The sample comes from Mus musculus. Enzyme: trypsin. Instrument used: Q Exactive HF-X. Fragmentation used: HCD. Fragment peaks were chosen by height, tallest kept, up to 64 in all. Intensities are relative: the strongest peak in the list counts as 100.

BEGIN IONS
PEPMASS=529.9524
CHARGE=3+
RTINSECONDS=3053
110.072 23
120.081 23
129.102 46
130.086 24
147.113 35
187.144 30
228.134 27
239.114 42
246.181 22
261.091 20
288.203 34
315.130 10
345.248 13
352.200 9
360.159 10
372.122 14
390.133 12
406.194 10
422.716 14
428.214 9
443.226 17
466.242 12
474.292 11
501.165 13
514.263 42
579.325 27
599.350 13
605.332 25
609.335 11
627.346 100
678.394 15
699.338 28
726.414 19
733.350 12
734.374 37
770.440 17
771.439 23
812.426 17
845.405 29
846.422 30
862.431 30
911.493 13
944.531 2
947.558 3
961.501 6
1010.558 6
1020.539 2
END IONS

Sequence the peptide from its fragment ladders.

The precursor's neutral mass is 1586.835 Da, given m/z 529.9524 and charge 3+.

With water plus a proton (19.018) as the starting point, the y ladder from the C-terminus reads:
y1 147.113: +128.095 = K
y2 246.181: +99.068 = V
y3 345.248: +99.067 = V
y4 474.292: +129.044 = E
y5 605.332: +131.040 = M
y6 734.374: +129.042 = E
y7 862.431: +128.057 = Q
y8 961.501: +99.070 = V
From the final y ion to the full peptide (MH+): 626.34 = a gap, left open

The b ladder begins at 1.007 (a proton) and is read from the N-terminus:
b ion 443.226: +442.219 = a gap, left open
b ion 514.263: +71.037 = A
b ion 627.346: +113.083 = L/I
b ion 726.414: +99.068 = V

Together the steps give [442.219 Da]ALVQEMEVVK, with each open stretch written as its mass. Each L may be isoleucine.

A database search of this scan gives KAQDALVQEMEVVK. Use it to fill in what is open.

The gap of 442.219 is KAQD, calculated 442.218.
The peptide's calculated mass is 1586.834 Da.

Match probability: 99%
Fragment ions:
* 129.102 = y1-H2O
* 130.086 = y1-NH3
* 147.113 = y1
* 228.134 = int(VQ)
* 246.181 = y2
* 261.091 = int(EM)
* 315.130 = int(AQD)
* 345.248 = y3
* 360.159 = int(MEV)
* 372.122 = int(EME-H2O)
* 390.133 = int(EME)
* 422.716 = y7-H2O^2+
* 428.214 = int(QDAL)
* 443.226 = b4
* 474.292 = y4
* 514.263 = b5
* 599.350 = a6
* 605.332 = y5
* 609.335 = b6-H2O
* 627.346 = b6
* 726.414 = b7
* 734.374 = y6
* 845.405 = y7-NH3
* 862.431 = y7
* 961.501 = y8